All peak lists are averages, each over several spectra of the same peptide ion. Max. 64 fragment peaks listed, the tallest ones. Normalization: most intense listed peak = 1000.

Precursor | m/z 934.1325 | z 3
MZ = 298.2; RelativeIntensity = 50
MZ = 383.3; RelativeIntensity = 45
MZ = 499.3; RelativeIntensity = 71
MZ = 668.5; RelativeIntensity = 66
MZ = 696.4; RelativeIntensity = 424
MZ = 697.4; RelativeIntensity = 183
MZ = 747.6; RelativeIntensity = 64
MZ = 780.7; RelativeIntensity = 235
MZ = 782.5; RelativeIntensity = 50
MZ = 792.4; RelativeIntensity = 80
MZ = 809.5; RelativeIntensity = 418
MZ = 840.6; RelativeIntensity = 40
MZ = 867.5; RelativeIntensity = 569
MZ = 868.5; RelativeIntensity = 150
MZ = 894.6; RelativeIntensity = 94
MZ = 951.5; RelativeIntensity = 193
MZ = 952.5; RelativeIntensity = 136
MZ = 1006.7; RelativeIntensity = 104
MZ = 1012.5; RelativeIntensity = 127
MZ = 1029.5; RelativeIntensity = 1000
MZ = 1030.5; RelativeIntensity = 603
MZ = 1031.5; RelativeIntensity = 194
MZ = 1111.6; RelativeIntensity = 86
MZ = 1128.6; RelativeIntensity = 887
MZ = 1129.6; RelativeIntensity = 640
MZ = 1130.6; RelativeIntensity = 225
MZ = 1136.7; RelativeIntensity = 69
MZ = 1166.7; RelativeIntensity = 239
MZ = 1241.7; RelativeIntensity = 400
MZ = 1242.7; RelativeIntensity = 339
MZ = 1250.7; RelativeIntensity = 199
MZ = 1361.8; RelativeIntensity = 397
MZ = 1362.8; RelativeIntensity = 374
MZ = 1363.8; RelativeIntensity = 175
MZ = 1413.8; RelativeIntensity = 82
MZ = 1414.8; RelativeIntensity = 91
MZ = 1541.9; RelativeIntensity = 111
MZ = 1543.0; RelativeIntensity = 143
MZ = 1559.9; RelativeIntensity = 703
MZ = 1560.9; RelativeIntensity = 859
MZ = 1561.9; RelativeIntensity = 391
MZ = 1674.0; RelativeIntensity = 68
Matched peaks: b9 = 1029.5, b10 = 1128.6, y13 = 1559.9, b10 M+1 = 1129.6, b9 M+1 = 1030.5, b6 = 696.4, b7 = 809.5, b11 = 1241.7, y11 = 1361.8, y11 M+1 = 1362.8, b11 M+1 = 1242.7, y13 2+ = 780.7, y7 = 951.5, b6 M+1 = 697.4, y13-NH3 = 1543.0, y7 M+1 = 952.5, b9-NH3 = 1012.5, y13-H2O = 1541.9, b10-NH3 = 1111.6, b7-NH3 = 792.4, a6 = 668.5
Possible identities:
#1 HEDAENIGYVIPTPVITHFIEDYK: 0.90
Modified residues: none
Calculated monoisotopic mass: 2799.3756 Da
Matched intensity: 66%
Bond coverage: 7 of 23

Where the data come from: Sample source (organism): Zea mays. Fragmentation: HCD. MS2 resolution: low (0.5 m/z tolerance).